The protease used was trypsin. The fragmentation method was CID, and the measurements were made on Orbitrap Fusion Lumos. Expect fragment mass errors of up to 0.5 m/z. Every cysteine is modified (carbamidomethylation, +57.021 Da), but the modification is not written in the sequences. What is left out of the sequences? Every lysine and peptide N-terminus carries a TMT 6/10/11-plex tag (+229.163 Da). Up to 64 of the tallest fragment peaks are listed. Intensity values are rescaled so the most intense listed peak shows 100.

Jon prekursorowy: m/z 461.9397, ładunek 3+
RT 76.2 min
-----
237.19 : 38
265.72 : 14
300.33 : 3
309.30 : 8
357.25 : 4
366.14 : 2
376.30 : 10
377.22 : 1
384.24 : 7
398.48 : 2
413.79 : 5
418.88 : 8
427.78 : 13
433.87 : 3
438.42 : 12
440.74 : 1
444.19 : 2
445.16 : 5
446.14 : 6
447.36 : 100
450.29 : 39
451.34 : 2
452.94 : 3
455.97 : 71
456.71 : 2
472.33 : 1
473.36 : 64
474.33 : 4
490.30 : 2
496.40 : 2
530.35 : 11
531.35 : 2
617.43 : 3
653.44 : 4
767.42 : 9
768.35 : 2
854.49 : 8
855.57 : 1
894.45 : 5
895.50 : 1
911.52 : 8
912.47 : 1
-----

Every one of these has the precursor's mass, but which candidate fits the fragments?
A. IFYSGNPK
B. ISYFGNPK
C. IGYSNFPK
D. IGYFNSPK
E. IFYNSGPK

E - IFYNSGPK. How many b and y ions does each candidate match? 9 for A, 4 for B, 4 for C, 4 for D and 15 for E.

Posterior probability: 99%
Interpreted peaks: 376.30 (y1); 473.36 (y2); 237.19 (y2^2); 530.35 (y3); 265.72 (y3^2); 617.43 (y4); 309.30 (y4^2); 490.30 (b2); 653.44 (b3); 767.42 (b4); 384.24 (b4^2); 854.49 (b5); 427.78 (b5^2); 911.52 (b6); 300.33 (y4-18^2); 357.25 (y5-18^2); 418.88 (b5-18^2); 447.36 (b6-18^2); 455.97 (parent-18^3); 377.22 (y1 isotope); 474.33 (y2 isotope); 531.35 (y3 isotope); 768.35 (b4 isotope); 855.57 (b5 isotope); 912.47 (b6 isotope)